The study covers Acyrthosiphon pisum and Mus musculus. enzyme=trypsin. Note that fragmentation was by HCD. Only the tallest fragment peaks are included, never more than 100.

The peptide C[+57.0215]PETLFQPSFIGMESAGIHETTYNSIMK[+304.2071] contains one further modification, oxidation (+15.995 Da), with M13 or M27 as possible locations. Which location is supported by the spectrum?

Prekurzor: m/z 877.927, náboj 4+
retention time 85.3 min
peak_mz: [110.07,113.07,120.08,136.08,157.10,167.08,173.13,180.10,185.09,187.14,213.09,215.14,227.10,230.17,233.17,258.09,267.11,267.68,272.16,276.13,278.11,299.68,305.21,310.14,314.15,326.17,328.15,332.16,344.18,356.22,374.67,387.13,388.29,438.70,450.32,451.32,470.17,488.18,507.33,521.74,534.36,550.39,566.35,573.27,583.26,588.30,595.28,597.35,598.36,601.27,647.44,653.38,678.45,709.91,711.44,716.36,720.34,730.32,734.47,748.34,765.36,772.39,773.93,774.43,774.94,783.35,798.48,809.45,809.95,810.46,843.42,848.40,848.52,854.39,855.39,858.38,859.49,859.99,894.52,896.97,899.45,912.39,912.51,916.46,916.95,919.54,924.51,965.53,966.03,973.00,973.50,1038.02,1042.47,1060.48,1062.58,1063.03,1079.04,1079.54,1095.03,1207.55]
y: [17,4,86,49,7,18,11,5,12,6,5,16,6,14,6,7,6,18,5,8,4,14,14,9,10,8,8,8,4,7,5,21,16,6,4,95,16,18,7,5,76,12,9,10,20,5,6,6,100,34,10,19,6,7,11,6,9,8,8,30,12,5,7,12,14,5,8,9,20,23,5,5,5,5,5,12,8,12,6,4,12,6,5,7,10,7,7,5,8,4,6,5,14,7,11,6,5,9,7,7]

It sits on M27: C[+57.0215]PETLFQPSFIGMESAGIHETTYNSIM[+15.9949]K[+304.2071]. With the modification on M27 there is a fit to y2^2 at 299.68, y2 at 598.36 and y3 at 711.44; with it on M13 there is not.

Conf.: confident
Matched peaks: y1 = 451.32, y2 = 598.36, y2^2 = 299.68, y3 = 711.44, y3^2 = 356.22, y4 = 798.48, y5 = 912.51, y10^2 = 772.39, y17^2 = 1095.03, b2 = 258.09, b3 = 387.13, b4 = 488.18, b5 = 601.27, b6 = 748.34, b9 = 1060.48, b10 = 1207.55, y2-CH4SO = 534.36, y2-CH4SO^2 = 267.68, y3-CH4SO = 647.44, y4-CH4SO = 734.47, y5-CH4SO = 848.52, y17-CH4SO^2 = 1063.03, b4-H2O = 470.17, b5-H2O = 583.26, b6-H2O = 730.32, b7-H2O = 858.38, b9-H2O = 1042.47, a5 = 573.27, a6 = 720.34, int PS-CO = 157.10, int PS-H2O = 167.08, int PS = 185.09, int TL-CO = 187.14, int TL = 215.14, int PE = 227.10, int HE = 267.11, int FQ = 276.13, int YN = 278.11, int PET-H2O = 310.14, int PSF-H2O = 314.15, int ETL-H2O = 326.17, int PET = 328.15, int PSF = 332.16, int ETL = 344.18, int PETLF = 588.30, int PETLFQ = 716.36, imm(H) = 110.07, imm(F) = 120.08, imm(Y) = 136.08, intact tag = 305.21